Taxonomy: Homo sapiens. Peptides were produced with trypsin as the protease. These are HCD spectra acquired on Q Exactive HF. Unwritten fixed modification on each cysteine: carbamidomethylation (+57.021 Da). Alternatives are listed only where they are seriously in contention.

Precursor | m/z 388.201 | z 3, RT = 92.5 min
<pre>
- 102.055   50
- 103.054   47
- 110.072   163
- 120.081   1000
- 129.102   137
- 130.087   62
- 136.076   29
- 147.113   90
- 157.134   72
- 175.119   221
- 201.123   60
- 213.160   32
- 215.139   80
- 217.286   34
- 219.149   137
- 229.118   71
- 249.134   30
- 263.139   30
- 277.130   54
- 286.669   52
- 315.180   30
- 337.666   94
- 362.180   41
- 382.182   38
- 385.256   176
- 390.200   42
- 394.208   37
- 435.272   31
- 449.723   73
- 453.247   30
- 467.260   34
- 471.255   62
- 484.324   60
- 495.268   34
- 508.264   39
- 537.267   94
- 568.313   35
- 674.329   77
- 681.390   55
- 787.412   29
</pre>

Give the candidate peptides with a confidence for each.
1) FVEIHFNEK (secure, 99%)

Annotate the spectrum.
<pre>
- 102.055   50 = imm E
- 103.054   47 = ?
- 110.072   163 = imm H
- 120.081   1000 = imm F
- 129.102   137 = y1-H2O
- 130.087   62 = y1-NH3
- 136.076   29 = ?
- 147.113   90 = y1
- 157.134   72 = ?
- 175.119   221 = ?
- 201.123   60 = int. VE-CO
- 213.160   32 = ?
- 215.139   80 = ?
- 217.286   34 = ?
- 219.149   137 = a2
- 229.118   71 = int. VE
- 249.134   30 = ?
- 263.139   30 = ?
- 277.130   54 = ?
- 286.669   52 = ?
- 315.180   30 = ?
- 337.666   94 = y5++
- 362.180   41 = ?
- 382.182   38 = ?
- 385.256   176 = ?
- 390.200   42 = y3
- 394.208   37 = y6++
- 435.272   31 = ?
- 449.723   73 = y7-H2O++
- 453.247   30 = ?
- 467.260   34 = ?
- 471.255   62 = b4-H2O
- 484.324   60 = ?
- 495.268   34 = ?
- 508.264   39 = y8++
- 537.267   94 = y4
- 568.313   35 = ?
- 674.329   77 = y5
- 681.390   55 = ?
- 787.412   29 = y6
</pre>

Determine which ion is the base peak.
m/z 120.081 is assigned as imm F, that is, the immonium ion of phenylalanine.

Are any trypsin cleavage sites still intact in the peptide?
Missed cleavages: none.

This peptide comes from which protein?
Unconventional myosin-VI (MYO6, Q9UM54), residues 209 to 217.

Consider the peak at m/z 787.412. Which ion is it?
You are looking at y6 at m/z 787.412, which corresponds to the last 6 residues (IHFNEK), charge 1+.